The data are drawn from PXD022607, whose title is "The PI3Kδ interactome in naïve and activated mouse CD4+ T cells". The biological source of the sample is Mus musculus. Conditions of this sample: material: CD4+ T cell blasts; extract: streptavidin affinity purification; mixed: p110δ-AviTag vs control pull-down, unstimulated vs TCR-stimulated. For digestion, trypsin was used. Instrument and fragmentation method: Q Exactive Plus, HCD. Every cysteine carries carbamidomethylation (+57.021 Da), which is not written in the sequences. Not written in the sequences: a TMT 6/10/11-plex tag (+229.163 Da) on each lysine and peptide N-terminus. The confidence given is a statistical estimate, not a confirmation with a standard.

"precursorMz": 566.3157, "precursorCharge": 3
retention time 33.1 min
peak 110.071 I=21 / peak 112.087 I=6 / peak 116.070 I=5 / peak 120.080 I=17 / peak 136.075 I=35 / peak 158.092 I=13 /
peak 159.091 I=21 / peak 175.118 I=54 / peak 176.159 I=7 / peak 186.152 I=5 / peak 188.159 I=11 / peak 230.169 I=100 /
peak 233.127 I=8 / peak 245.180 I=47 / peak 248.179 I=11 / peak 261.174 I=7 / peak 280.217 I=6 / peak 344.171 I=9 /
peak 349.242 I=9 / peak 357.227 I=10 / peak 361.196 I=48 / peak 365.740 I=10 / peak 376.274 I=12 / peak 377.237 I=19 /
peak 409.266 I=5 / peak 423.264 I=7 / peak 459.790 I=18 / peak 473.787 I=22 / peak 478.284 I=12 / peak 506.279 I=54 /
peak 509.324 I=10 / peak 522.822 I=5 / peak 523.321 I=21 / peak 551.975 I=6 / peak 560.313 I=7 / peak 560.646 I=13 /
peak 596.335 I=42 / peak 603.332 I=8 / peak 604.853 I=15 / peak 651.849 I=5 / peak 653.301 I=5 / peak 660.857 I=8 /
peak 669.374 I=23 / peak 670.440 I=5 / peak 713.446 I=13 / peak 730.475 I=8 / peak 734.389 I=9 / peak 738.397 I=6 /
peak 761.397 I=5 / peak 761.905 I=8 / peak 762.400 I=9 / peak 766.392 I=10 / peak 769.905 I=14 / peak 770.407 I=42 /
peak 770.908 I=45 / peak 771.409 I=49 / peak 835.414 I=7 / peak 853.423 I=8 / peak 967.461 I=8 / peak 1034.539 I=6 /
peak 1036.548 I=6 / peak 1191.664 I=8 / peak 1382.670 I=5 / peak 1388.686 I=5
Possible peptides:
  FEPYSNPTKR | very strong, 99%
Chemical formula: C72[13C]8H123N17[15N]2O21; Mass error: -5.7 ppm; Intensity explained: 47%; Backbone bonds with an ion: 7 of 9; From protein: Heterogeneous nuclear ribonucleoprotein M (Hnrnpm, Q9D0E1); Measured neutral mass: 1695.925 Da
What each peak is: 175.12 y1, 730.48 y4, 365.74 y4²⁺, 1191.66 y8, 596.34 y8²⁺, 660.86 y9²⁺, 377.24 b1, 506.28 b2, 603.33 b3, 766.39 b4, 853.42 b5, 967.46 b6, 158.09 y1-NH3, 713.45 y4-NH3, 357.23 y4-NH3²⁺, 651.85 y9-H2O²⁺, 835.41 b5-H2O, 349.24 a1, 478.28 a2, 738.40 a4, 560.31 parent-H2O³⁺, 560.65 parent-NH3³⁺, 112.09 R-NH3 immonium, 120.08 F immonium, 136.08 Y immonium, 230.17 cleaved tag